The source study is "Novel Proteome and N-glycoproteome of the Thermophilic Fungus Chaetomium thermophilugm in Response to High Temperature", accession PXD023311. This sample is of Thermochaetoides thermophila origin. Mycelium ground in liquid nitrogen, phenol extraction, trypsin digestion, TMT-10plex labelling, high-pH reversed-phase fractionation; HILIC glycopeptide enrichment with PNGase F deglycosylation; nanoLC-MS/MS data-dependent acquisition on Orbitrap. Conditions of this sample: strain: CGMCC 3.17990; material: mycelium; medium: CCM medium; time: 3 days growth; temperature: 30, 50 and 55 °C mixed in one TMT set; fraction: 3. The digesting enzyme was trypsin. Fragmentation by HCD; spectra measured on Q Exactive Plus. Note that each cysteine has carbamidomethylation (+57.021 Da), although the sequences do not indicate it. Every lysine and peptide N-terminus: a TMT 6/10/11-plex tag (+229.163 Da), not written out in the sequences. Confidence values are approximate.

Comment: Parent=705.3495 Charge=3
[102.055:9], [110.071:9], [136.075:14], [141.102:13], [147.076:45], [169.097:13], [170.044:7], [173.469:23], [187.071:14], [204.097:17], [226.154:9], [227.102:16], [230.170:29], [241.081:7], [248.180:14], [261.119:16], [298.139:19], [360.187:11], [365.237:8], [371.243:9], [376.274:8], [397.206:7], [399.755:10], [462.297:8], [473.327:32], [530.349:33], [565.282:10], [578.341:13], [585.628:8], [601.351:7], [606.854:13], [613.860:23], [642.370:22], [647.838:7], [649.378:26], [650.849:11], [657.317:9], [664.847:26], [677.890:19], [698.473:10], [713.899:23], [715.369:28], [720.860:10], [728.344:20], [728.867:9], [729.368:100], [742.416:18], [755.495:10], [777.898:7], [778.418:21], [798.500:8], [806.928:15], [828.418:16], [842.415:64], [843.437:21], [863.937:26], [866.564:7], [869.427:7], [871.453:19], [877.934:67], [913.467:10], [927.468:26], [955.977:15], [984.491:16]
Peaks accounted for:
imm. E 102.055
imm. Y 136.075
y(1) 147.076
y(2)-17 187.071
y(2) 204.097
internal EP 227.102
cleaved tag 230.170
y(3) 261.119
internal PEA 298.139
y(4) 360.187
a(1) 365.237
internal PEAV 397.206
internal ENK 601.351
y(7) 657.317
b(7)^2 664.847
b(8)-17^2 720.860
b(4) 728.344
b(8)^2 729.368
b(9)^2 777.898
b(10)^2 842.415
b(11)-17^2 869.427
b(11)^2 877.934
b(12)^2 927.468
b(13)^2 955.977
b(14)^2 984.491
Assignment: YGYDENKEPEAVGGQ (high)
Modified residues: only the fixed ones
Molecular formula: C87[13C]8H142N20[15N]2O32
Intensity explained: 50%
Precursor neutral mass: 2113.027 Da
Order not fixed by the main ion series: Y1-D4, E5-K7